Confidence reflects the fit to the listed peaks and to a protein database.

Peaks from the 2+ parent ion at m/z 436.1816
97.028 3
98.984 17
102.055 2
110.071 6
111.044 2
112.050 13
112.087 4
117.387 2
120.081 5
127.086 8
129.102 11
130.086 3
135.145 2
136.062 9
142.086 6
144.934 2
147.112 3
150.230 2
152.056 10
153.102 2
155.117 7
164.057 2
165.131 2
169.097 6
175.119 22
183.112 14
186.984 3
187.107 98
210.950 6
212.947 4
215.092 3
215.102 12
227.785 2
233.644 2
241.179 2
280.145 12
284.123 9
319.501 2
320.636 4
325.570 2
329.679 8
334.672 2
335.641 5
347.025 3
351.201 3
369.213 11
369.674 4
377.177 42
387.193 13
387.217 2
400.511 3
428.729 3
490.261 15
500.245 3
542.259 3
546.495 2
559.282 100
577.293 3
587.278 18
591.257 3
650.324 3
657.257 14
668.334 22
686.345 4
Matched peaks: y1 +R at 175.12, y3 +SD at 377.18, y4 +I at 490.26, y5 +S(ph) at 657.26, b2 +DV at 215.10, y5-H3PO4 at 559.28, y5-H3PO4(2+) at 280.15, y6-H3PO4(2+) at 329.68, b3-H3PO4 at 284.12, a2 at 187.11, parent-H3PO4(2+) at 387.19, immonium R-NH3 at 112.09
Potential peptides:
  DVS(ph)ISDR [99%]
Mods: phosphorylation on S3; Chemical formula: C31H55N10O17P; Calculated monoisotopic mass: 870.3484 Da; Observed mass: 870.349 Da; Order not fixed by the main ion series: D1-V2, S5-D6

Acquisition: Species listed for the study: Saccharomyces cerevisiae and Homo sapiens. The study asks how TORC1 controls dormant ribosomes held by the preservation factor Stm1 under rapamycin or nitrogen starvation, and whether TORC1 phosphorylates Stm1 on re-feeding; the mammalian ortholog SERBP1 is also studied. Recorded for this sample: extract: phosphopeptides (Fe(III)-IMAC enrichment). Spectra from Orbitrap Fusion Lumos.